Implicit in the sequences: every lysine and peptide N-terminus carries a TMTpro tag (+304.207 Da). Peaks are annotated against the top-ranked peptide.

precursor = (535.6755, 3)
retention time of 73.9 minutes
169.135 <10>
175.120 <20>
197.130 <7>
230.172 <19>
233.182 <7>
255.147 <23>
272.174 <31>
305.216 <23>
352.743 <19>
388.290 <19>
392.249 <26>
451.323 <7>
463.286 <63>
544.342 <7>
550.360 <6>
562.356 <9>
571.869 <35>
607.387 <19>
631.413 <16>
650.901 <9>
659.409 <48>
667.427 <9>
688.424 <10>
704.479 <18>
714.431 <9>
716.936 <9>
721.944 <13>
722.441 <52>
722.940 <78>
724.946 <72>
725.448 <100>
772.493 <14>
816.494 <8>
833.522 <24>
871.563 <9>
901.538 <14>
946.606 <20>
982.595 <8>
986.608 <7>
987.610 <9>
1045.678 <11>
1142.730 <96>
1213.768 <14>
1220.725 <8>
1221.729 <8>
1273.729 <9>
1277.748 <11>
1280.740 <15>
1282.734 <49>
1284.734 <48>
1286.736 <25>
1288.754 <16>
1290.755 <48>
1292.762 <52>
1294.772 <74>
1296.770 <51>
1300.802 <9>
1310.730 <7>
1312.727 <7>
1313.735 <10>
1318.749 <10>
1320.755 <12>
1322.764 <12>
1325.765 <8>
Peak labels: y1+ at 175.120 | y2-NH3+ at 255.147 | y2+ at 272.174 | whole tag at 305.216 | y3++ at 352.743 | b1+ at 392.249 | b2+ at 463.286 | y7++ at 571.869 | y8++ at 607.387 | a4+ at 631.413 | b4+ at 659.409 | b7++ at 667.427 | y3+ at 704.479 | b5+ at 772.493 | y4-NH3+ at 816.494 | y4+ at 833.522 | int(PVIEK) at 871.563 | b6+ at 901.538 | y5+ at 946.606 | y6+ at 1045.678 | y7+ at 1142.730 | y8+ at 1213.768
Possible identities:
1. SAPVIEKPR (confidence 0.99)
PTMs: only the fixed ones
Formula: C60[13C]14H127N15[15N]4O19
Theoretical neutral mass: 1603.9907 Da
Mass error: +8.7 ppm
Measured neutral mass: 1604.005 Da
Order taken from the database: none

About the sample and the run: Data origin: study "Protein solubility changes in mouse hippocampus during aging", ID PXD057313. This one is from Mus musculus. The study examines how protein solubility changes in the mouse hippocampus during aging, profiling soluble and insoluble protein fractions. Samples from different ages and fractions were labelled with 18-plex TMT, pooled, and fractionated by basic pH reverse phase chromatography, so each run holds all conditions. Experimental condition: run type: fraction series; material: hippocampus; fraction: 1. Cleavage enzyme: trypsin. Mass spectrometer: Orbitrap Exploris 480. Fragmentation method: HCD.